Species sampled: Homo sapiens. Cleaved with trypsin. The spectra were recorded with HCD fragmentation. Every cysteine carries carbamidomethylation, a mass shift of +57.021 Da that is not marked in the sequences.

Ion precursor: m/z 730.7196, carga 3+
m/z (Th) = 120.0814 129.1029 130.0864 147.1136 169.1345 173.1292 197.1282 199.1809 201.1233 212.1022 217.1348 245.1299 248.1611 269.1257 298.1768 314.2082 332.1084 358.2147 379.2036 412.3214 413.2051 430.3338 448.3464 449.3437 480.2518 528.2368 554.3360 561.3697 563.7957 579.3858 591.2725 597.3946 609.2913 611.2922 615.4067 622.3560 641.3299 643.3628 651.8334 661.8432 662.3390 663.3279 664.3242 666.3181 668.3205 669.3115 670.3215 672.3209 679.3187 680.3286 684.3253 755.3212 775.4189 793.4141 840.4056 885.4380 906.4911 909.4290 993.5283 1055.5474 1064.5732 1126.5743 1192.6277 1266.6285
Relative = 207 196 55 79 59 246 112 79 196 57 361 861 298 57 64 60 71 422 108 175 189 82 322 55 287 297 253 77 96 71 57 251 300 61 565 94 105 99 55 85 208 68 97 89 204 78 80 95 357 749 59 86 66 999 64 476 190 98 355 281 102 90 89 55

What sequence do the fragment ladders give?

Precursor m/z = 730.7196, charge = 3+, neutral mass = 2189.137 Da.

For the y series, read from the C-terminus and start from water plus a proton (19.018):
y1 147.1136: +128.0958 = K
y2 248.1611: +101.0475 = T
y3 379.2036: +131.0425 = M
y4 480.2518: +101.0482 = T
y5 609.2913: +129.0395 = E
y6 680.3286: +71.0373 = A
y7 793.4141: +113.0855 = L/I
y8 906.4911: +113.0770 = L/I
y9 993.5283: +87.0372 = S
y10 1064.5732: +71.0449 = A
y(n) 1192.6277: +128.0545 = a gap that fits Q, or A + G (order open)
From the final y ion to the full peptide (MH+): 997.52 = an unread stretch

For the b series, read from the N-terminus and start from a proton (1.007):
b2 245.1299: +244.1226 = a gap that fits F + P, or L/I + M (order open)
b3 358.2147: +113.0848 = L/I
b5 554.3360: +196.1213 = a gap that fits P + V (order open)
b(n) 885.4380: +331.1020 = an unread stretch
b(n) 1055.5474: +170.1094 = a gap that fits A + V, or G + L/I (order open)
b(n) 1126.5743: +71.0269 = A

Between the cleavages of b 885.4380 and y 1192.6277, by the precursor mass: 113.09 = L/I
Between the cleavages of b 1055.5474 and y 1192.6277, by the precursor mass: 57.02 = G

What the steps support is {244.1226}L{196.1213}{331.1020}LGAASLLAETMTK; they leave the rest open. L = Leu or Ile.

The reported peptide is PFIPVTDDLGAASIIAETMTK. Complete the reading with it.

244.1226: PF, 244.121 by calculation
196.1213: PV, 196.121 by calculation
331.1020: TDD, 331.102 by calculation
The peptide's calculated mass is 2189.129 Da.

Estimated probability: 99%
Annotation: {"imm(F)": 120.0814, "y1-H2O": 129.1029, "y1-NH3": 130.0864, "y1": 147.1136, "int PV-CO": 169.1345, "int VT-CO": 173.1292, "int PV": 197.1282, "int VT": 201.1233, "a2": 217.1348, "b2": 245.1299, "y2": 248.1611, "int PVT": 298.1768, "int SII": 314.2082, "int TDD": 332.1084, "b3": 358.2147, "y3": 379.2036, "int PVTD": 413.2051, "y4": 480.2518, "b5": 554.3360, "y5-H2O": 591.2725, "y5": 609.2913, "y6": 680.3286, "y7": 793.4141, "b8": 885.4380, "y8": 906.4911, "y9": 993.5283, "b10": 1055.5474, "y10": 1064.5732, "b11": 1126.5743, "y12": 1192.6277, "b13-H2O": 1266.6285}